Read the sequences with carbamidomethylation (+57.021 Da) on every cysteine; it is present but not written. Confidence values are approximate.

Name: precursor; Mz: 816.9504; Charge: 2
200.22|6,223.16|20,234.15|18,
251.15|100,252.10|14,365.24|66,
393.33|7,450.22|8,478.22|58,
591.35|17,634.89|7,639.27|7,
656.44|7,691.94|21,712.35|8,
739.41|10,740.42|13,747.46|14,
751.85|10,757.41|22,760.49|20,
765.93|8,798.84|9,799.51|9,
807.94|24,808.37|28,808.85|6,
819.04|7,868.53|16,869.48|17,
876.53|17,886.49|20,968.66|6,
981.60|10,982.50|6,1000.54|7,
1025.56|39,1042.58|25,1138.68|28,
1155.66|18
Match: LHNILGVETGGPGGRR
Match confidence: 99%
Chemical formula: C69H117N25O21 | Theoretical neutral mass: 1631.8856 Da | Precursor mass error: +0.4 ppm | Bonds covered: 8 of 15 | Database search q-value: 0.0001 | Taxon: Homo sapiens | Measured neutral mass: 1631.886 Da | Stretches of unproven order: G6-V7, G10-R16
Interpreted peaks:
200.22|6 <n/a>,223.16|20 <a2>,234.15|18 <b2-NH3>,
251.15|100 <b2>,252.10|14 <n/a>,365.24|66 <b3>,
393.33|7 <n/a>,450.22|8 <a4>,478.22|58 <b4>,
591.35|17 <b5>,634.89|7 <y13^2>,639.27|7 <y7-NH3>,
656.44|7 <y7>,691.94|21 <y14^2>,712.35|8 <n/a>,
739.41|10 <y8-H2O>,740.42|13 <y8-NH3>,747.46|14 <b7>,
751.85|10 <n/a>,757.41|22 <y8>,760.49|20 <y15^2>,
765.93|8 <n/a>,798.84|9 <n/a>,799.51|9 <n/a>,
807.94|24 <precursor-H2O^2>,808.37|28 <n/a>,808.85|6 <n/a>,
819.04|7 <n/a>,868.53|16 <y9-H2O>,869.48|17 <y9-NH3>,
876.53|17 <b8>,886.49|20 <y9>,968.66|6 <y10-NH3>,
981.60|10 <n/a>,982.50|6 <n/a>,1000.54|7 <n/a>,
1025.56|39 <y11-NH3>,1042.58|25 <y11>,1138.68|28 <y12-NH3>,
1155.66|18 <y12>

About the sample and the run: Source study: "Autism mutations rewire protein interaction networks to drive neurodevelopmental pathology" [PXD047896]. The origin of the sample is Homo sapiens. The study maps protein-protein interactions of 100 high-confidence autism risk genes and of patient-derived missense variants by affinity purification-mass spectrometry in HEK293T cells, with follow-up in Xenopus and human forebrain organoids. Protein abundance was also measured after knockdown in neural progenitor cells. Sample conditions: method: Orbitrap Fusion Lumos, label-free. Proteins were proteolysed with trypsin. The technique used to fragment the peptides was HCD. Fragment tolerance: 0.5 m/z.